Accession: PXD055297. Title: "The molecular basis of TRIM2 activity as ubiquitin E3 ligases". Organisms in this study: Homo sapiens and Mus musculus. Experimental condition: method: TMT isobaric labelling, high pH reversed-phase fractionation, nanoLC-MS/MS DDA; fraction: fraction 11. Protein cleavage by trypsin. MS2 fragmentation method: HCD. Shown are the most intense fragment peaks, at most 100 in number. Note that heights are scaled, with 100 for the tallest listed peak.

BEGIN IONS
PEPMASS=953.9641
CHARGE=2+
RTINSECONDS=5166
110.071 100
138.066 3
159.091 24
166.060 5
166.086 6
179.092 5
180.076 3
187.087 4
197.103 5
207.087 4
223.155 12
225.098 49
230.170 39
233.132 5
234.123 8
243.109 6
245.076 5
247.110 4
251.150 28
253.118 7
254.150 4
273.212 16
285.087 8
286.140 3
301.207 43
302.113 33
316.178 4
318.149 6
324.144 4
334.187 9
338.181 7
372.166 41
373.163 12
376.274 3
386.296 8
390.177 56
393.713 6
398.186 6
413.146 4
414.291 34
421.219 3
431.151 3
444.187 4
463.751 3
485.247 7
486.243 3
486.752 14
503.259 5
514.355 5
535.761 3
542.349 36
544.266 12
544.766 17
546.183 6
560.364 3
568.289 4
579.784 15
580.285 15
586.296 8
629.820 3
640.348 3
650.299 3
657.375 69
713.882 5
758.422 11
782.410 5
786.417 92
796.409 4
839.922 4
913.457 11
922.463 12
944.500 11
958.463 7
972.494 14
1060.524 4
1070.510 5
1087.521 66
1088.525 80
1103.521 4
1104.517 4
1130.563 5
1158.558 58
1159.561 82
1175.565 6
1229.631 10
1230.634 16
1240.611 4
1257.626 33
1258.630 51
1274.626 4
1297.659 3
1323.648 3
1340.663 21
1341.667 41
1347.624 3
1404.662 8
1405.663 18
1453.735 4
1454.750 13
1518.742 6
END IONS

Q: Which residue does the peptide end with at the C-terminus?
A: Phenylalanine, F.

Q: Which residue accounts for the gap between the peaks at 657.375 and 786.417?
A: The interval measures 129.042 and matches glutamate (E), residue mass 129.043.

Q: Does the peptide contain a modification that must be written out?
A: Yes, it carries a TMT 6/10/11-plex tag on the N-terminus and oxidation on M10.

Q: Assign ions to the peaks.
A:
ion	m/z
H immonium	110.071
W immonium	159.091
y1	166.086
int(HS-CO)	197.103
int(HS-H2O)	207.087
int(LH-CO)	223.155
int(HS)	225.098
whole tag	230.170
int(DE)	245.076
int(VM(+15.99))	247.110
int(LH)	251.150
y2	253.118
a1	273.212
int(DAV)	286.140
b1	301.207
int(WD)	302.113
int(AVM(+15.99))	318.149
int(LHS)	338.181
y3-H2O	372.166
a2	386.296
y3	390.177
int(M(+15.99)LH)	398.186
b2	414.291
y4-H2O	485.247
y4	503.259
a3	514.355
b3	542.349
int(DEWD)	546.183
y5-CH4SO	586.296
b4-NH3	640.348
y5	650.299
b4	657.375
a5	758.422
b5	786.417
a6	944.500
b6	972.494
b7	1087.521
b7 isotope	1088.525
a8	1130.563
b8	1158.558
b8 isotope	1159.561
a9	1229.631
a9 isotope	1230.634
b9-NH3	1240.611
b9	1257.626
b10-CH4SO	1340.663
b10	1404.662

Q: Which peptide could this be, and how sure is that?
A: (+229.16)-ALQDEWDAVM(+15.99)LHSF 99%